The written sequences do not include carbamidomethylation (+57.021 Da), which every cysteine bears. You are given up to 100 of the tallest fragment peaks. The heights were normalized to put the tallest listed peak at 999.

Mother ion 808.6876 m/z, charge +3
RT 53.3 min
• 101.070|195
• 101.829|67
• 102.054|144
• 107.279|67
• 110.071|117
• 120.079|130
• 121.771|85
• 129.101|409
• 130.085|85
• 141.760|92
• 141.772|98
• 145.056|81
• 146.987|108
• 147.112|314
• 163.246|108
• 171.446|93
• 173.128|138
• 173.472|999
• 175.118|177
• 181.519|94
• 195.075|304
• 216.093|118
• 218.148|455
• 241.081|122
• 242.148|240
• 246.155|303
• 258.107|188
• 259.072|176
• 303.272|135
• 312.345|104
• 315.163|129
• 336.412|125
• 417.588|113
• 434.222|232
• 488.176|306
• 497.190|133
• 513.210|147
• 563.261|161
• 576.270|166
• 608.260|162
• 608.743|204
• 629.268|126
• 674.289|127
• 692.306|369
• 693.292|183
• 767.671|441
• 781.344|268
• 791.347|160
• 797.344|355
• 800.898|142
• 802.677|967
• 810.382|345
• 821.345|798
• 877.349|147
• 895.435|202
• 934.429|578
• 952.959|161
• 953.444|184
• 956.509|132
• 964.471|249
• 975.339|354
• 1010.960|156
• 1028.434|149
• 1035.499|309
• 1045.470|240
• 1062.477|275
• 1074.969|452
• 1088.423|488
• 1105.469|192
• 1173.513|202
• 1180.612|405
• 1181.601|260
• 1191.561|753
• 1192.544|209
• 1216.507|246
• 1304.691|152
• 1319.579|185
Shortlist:
#1 QM[Oxidation]EDDRNSLQEQLEEESEAK, 0.99
PTMs: oxidation on M2 | Calculated mass: 2423.0394 Da | Precursor mass error: +0.6 ppm | Bonds covered: 12 of 19 | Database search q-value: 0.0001 | Species: Labeo rohita | Observed mass: 2423.041 Da
Labelled peaks: {"parent-H2O³⁺": 802.677, "y7": 821.345, "y8": 934.429, "b9-NH3": 1088.423, "y2": 218.148, "y18²⁺": 1074.969, "y1-H2O": 129.101, "y6": 692.306, "b8-NH3": 975.339, "y1": 147.112, "b8-NH3²⁺": 488.176, "y9": 1062.477, "b10-NH3": 1216.507, "internal LQ": 242.148, "y9-NH3": 1045.470, "y4": 434.222, "b10-NH3²⁺": 608.743, "y15²⁺": 895.435, "y10-H2O": 1173.513, "a1": 101.070, "b9": 1105.469, "internal QE": 258.107, "y11": 1319.579, "b2-NH3": 259.072, "b10-H2O²⁺": 608.260, "y5": 563.261, "y16²⁺": 952.959, "imm E": 102.054, "internal NSL": 315.163, "y6-H2O": 674.289, "y1-NH3": 130.085}

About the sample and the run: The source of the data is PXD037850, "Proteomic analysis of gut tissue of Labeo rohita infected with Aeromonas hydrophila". Taxon: Labeo rohita. Sample details: material: intestine tissue; treatment: vehicle (PBS injection); time: 48 hours post infection. The protease used was trypsin. Instrument = Orbitrap Fusion; fragmentation = HCD.